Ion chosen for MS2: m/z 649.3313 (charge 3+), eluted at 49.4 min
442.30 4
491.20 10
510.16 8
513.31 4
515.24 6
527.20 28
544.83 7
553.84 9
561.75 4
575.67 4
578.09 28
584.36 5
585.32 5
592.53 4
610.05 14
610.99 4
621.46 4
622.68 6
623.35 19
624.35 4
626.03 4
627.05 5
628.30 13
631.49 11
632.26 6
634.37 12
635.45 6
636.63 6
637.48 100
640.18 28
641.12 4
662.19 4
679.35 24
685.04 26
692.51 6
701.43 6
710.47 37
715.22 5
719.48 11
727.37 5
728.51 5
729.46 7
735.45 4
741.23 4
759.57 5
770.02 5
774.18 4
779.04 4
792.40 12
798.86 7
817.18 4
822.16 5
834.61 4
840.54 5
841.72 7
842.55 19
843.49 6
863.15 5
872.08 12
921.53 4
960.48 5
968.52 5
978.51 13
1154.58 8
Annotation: y4+ 491.20, b5-NH3+ 510.16, b5+ 527.20, y10++ 553.84, b11++ or y5+ 578.09, y11++ 610.05, b6-NH3+ 623.35, b6-NH3+ isotope 624.35, b12++ 634.37, b6+ 640.18, b6+ isotope 641.12, y6+ 679.35, b13++ 685.04, y13++ 710.47, b14-H2O++ 719.48, b7+ 727.37, y7+ 792.40, b8+ 840.54, y16-H2O++ 872.08, y8+ 921.53, b9+ 968.52, y9+ 978.51, b11+ 1154.58
Candidate sequences:
#1 ANQNVLSLQGELTSTENK - 0.99
Theoretical neutral mass: 1944.9752 Da; Precursor mass error: -1.6 ppm; Intensity explained: 50%; Bond coverage: 10 of 17; Stretches of unproven order: A1-V5, T15-K18

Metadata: The sample: run type: fraction series; organism: Methanosaeta and Candidatus Velamenicoccus archaeovorus (enrichment culture); material: cells; medium: methanogenic medium with limonene as carbon source; fraction: gel slice 10. Proteins were subjected to digestion with trypsin. Data were collected with CID fragmentation on LTQ Orbitrap Velos. The fragment scans are low resolution (about ±0.5 m/z).